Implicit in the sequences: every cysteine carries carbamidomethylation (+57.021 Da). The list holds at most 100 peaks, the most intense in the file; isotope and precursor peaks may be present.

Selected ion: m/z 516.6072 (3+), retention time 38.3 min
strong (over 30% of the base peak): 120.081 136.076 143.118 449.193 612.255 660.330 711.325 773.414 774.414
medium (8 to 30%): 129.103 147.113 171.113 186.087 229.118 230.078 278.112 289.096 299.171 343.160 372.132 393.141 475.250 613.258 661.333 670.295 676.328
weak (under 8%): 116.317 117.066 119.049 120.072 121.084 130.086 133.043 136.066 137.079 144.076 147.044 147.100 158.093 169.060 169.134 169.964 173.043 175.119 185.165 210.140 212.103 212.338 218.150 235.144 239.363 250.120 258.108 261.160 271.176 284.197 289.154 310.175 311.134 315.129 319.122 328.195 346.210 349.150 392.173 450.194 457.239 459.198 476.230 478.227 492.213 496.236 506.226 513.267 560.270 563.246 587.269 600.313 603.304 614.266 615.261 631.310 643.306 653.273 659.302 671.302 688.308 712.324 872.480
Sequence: AVLDNYVIGQEQAK
ID confidence: very high
Alternative assignments: none in contention
PTMs: none; Chemical formula: C68H110N18O23; Bond coverage: 11 of 13; Protein's organism: Helicobacter pylori; Precursor neutral mass: 1546.800 Da
Ion assignments: 136.076 is imm. Y, 660.330 is y6, 773.414 is y7, 143.118 is a2, 774.414 is y7 isotope, 171.113 is b2, 661.333 is y6 isotope, 186.087 is int GQ, 147.113 is y1, 475.250 is y4, 676.328 is b6, 343.160 is int LDN, 393.141 is int DNY, 299.171 is int IGQ, 230.078 is int DN, 278.112 is int NY, 129.103 is y1-H2O, 229.118 is int LD, 158.093 is int GQ-CO, 346.210 is y3, 659.302 is b6-NH3, 603.304 is y5, 218.150 is y2, 872.480 is y8, 137.079 is imm. Y isotope, 513.267 is b5, 258.108 is int QE, 328.195 is y3-H2O, 457.239 is y4-H2O, 130.086 is y1-NH3, 315.129 is int GQE, 506.226 is int LDNY, 643.306 is y6-NH3, 496.236 is b5-NH3, 284.197 is b3, 250.120 is int NY-CO

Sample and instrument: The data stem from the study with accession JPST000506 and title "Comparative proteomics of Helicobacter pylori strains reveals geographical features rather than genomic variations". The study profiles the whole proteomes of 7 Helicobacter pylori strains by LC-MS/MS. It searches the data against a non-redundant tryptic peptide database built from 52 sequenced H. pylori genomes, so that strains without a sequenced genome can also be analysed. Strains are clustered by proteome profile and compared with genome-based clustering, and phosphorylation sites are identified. Sample details: organism: Helicobacter pylori. Cleaved with trypsin.